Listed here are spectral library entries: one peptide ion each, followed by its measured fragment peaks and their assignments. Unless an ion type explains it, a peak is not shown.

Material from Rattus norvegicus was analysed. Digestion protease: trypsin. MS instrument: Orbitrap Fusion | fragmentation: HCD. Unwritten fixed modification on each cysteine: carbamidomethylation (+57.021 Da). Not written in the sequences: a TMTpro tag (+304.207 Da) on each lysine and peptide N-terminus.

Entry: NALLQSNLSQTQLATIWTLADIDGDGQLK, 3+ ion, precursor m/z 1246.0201
159.092 : 8% (Imm-W);
305.214 : 35% (cleaved tag);
313.187 : 9% (QLA internal);
419.256 : 13% (b1);
451.319 : 100% (y1);
490.293 : 17% (b2);
564.403 : 16% (y2);
603.377 : 36% (b3);
716.462 : 40% (b4);
749.484 : 21% (y4);
844.519 : 45% (b5);
921.531 : 35% (y6);
1036.561 : 16% (y7);
1045.594 : 16% (b7);
1158.678 : 25% (b8);
1264.672 : 10% (y9);
1335.701 : 16% (y10)
Match confidence: almost certain